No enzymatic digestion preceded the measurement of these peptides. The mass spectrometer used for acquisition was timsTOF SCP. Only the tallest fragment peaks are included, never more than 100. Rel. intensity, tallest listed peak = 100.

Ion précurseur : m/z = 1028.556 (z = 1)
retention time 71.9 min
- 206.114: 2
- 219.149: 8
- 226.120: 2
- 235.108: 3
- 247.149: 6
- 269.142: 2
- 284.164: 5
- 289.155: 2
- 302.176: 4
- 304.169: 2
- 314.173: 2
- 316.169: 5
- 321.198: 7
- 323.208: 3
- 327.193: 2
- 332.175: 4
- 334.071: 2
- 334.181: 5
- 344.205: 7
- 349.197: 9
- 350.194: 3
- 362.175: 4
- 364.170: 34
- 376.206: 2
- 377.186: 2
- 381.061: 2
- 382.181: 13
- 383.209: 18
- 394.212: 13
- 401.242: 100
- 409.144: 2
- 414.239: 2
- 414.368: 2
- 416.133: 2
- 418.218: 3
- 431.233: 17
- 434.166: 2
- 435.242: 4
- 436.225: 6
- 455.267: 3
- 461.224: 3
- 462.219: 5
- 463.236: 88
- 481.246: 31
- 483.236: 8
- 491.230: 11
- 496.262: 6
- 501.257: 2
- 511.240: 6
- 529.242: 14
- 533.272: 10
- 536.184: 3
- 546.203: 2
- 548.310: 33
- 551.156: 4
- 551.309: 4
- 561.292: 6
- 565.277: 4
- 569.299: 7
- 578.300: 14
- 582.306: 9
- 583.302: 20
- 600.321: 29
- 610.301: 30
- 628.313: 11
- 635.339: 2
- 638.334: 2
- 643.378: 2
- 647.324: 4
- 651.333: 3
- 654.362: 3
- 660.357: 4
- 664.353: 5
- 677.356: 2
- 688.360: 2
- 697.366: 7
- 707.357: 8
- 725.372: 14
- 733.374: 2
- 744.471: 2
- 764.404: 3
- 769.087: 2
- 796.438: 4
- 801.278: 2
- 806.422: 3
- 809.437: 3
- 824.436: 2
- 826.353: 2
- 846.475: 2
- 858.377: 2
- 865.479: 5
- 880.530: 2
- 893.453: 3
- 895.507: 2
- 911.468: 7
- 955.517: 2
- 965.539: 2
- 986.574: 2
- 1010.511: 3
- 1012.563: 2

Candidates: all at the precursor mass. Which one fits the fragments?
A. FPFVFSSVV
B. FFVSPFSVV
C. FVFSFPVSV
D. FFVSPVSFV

Best fit: C
Ion matches (b and y): 3 for A, 7 for B, 10 for C and 8 for D.

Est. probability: 99%
Assigned peaks:
y4+	401.242
y5+ +F	548.310
y6+ +S	635.339
b2+ +FV	247.149
b3+ +F	394.212
b4+ +S	481.246
b5+ +F	628.313
b6+ +P	725.372
b7+ +V	824.436
b8+ +S	911.468
y7-H2O+	764.404
b4-H2O+	463.236
b5-H2O+	610.301
b6-H2O+	707.357
b7-H2O+	806.422
b8-H2O+	893.453
a2+	219.149
a5+	600.321
a6+	697.366
a7+	796.438
internal FS	235.108
internal PVS	284.164
internal VFS-H2O	316.169
internal VFS	334.181
internal FSF-H2O	364.170
internal FSF	382.181
internal SFPV	431.233